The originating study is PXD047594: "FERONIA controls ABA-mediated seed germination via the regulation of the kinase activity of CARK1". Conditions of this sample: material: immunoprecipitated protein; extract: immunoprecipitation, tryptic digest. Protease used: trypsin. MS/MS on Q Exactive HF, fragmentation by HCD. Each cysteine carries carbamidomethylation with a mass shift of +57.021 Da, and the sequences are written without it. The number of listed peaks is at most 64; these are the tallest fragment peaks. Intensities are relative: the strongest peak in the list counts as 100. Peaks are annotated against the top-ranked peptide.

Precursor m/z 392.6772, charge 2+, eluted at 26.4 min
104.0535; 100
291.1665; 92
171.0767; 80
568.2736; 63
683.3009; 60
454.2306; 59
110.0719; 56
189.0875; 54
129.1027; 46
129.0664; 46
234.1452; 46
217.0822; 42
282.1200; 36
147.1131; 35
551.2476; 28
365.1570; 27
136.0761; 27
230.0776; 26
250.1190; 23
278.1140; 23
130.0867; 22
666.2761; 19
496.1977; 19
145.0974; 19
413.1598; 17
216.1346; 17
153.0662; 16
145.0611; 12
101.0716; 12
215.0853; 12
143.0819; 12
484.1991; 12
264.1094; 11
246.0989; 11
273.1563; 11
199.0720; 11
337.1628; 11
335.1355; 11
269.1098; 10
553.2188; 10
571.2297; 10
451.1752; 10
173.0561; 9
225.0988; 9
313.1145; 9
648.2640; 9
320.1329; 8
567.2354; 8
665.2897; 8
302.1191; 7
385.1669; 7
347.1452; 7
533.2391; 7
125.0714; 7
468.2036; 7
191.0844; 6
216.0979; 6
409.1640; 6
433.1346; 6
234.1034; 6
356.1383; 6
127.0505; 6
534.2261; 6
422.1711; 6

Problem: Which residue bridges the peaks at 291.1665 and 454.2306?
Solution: The step is 163.0641; tyrosine (Y) has residue mass 163.0633 and matches it.

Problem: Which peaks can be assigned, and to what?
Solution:
147.11  y1 +K
234.15  y2 +S
291.17  y3 +G
454.23  y4 +Y
568.27  y5 +N
683.30  y6 +D
217.08  b2 +TD
129.10  y1-H2O
130.09  y1-NH3
216.13  y2-H2O
273.16  y3-H2O
551.25  y5-NH3
665.29  y6-H2O
666.28  y6-NH3
199.07  b2-H2O
313.11  b3-H2O
189.09  a2
127.05  int. GS-H2O
145.06  int. GS
230.08  int. DN
250.12  int. NY-CO
278.11  int. NY
335.14  int. NYG
422.17  int. NYGS
136.08  Imm-Y

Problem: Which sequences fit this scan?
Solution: TDNYGSK
Conf.: 99%